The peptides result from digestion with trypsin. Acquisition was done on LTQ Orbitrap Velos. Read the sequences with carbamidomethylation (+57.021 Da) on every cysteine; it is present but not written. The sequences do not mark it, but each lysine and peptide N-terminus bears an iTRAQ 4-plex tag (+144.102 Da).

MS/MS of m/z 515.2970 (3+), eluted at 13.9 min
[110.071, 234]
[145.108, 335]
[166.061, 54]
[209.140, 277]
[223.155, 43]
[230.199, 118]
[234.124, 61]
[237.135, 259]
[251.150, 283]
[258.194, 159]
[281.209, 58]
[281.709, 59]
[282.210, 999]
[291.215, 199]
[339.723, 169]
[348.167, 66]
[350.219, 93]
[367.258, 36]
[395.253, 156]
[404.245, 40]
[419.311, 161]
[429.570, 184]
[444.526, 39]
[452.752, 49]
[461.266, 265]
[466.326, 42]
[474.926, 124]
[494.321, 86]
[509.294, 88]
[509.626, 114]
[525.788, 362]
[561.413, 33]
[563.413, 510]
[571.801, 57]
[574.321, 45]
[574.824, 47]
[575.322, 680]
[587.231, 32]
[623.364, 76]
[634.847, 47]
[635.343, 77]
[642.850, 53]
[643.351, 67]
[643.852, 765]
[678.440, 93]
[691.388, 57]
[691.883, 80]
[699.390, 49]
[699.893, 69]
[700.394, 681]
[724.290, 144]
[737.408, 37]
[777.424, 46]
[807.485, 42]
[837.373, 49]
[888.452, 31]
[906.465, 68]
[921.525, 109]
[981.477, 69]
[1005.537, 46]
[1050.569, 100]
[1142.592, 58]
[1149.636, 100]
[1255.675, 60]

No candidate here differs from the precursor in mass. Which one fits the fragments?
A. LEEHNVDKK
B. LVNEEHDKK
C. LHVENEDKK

C fits best. Compare the matched b and y ions: 8 for A, 8 for B and 20 for C.

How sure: high
Identified fragments: 291.215 (y1), 563.413 (y2), 282.210 (y2^2+), 678.440 (y3), 339.723 (y3^2+), 807.485 (y4), 404.245 (y4^2+), 921.525 (y5), 461.266 (y5^2+), 1050.569 (y6), 525.788 (y6^2+), 1149.636 (y7), 575.322 (y7^2+), 643.852 (y8^2+), 429.570 (y8^3+), 258.194 (b1), 395.253 (b2), 494.321 (b3), 623.364 (b4), 737.408 (b5), 981.477 (b7), 452.752 (y5-NH3^2+), 634.847 (y8-H2O^2+), 635.343 (y8-NH3^2+), 230.199 (a1), 367.258 (a2), 466.326 (a3), 509.294 (p-H2O^3+), 509.626 (p-NH3^3+), 209.140 (int(HV-CO)), 237.135 (int(HV)), 110.071 (immonium H), 145.108 (whole tag)